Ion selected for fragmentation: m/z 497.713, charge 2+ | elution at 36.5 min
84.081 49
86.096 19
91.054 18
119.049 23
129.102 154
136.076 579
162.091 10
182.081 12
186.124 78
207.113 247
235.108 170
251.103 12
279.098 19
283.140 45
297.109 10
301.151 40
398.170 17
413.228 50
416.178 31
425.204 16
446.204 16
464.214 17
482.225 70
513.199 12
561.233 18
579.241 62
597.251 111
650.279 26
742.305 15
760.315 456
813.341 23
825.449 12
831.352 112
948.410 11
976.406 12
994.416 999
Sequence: YAYDGKDY (prob. 99%)
Monoisotopic mass: 993.4080 Da
Share of listed intensity explained: 88%
Bonds covered: 7 of 7
What each peak is: {"84.081": "Imm-K-NH3", "136.076": "Imm-Y", "182.081": "y(1)", "186.124": "internal GK", "207.113": "a(2)", "235.108": "b(2)", "279.098": "y(2)-H2O", "297.109": "y(2)", "301.151": "internal DGK", "398.170": "b(3)", "416.178": "y(7)++", "425.204": "y(3)", "464.214": "y(4)-H2O", "482.225": "y(4)", "513.199": "b(4)", "579.241": "y(5)-H2O", "597.251": "y(5)", "742.305": "y(6)-H2O", "760.315": "y(6)", "813.341": "b(7)", "831.352": "y(7)", "994.416": "p"}

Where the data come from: Sample: Homo sapiens. Experimental condition: run type: fraction series; strain: SK-N-MC expressing HLA-A*02:01; material: cells; health: Ewing sarcoma; treatment: untreated; extract: HLA class I peptides (bb7.2 immunoprecipitation); fraction: 2. Digestion enzyme: none used. Data acquired on Orbitrap Fusion.